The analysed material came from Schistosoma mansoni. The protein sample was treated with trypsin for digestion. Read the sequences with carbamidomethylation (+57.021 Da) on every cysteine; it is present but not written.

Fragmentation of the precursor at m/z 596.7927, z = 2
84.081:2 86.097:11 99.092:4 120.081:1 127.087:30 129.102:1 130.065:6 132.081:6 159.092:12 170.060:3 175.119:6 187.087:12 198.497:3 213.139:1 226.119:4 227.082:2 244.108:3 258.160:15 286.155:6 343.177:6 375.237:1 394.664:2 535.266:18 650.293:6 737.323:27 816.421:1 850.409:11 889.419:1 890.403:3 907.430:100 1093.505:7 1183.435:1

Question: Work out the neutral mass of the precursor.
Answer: (m/z − 1.00728) × 2 = 1191.571 Da.

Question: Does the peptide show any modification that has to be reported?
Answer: None to report.

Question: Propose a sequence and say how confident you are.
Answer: VWGLSDCSLR
Confidence in the match: high, 99%

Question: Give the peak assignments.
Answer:
* 86.097 = immonium L/I
* 159.092 = immonium W
* 175.119 = y1
* 244.108 = internal WG
* 258.160 = a2
* 286.155 = b2
* 343.177 = b3
* 375.237 = y3
* 535.266 = y4
* 650.293 = y5
* 737.323 = y6
* 850.409 = y7
* 889.419 = y8-H2O
* 890.403 = y8-NH3
* 907.430 = y8
* 1093.505 = y9

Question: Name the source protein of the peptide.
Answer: Small ribosomal subunit protein RACK1 (Q8T6T3), residues 176 to 185; number of other genes with the same peptide: 1.

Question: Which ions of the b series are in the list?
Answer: b2 and b3.

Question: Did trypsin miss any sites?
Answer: No, none.

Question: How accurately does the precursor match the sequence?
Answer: The expected m/z is 596.7926, making the error +0.2 ppm.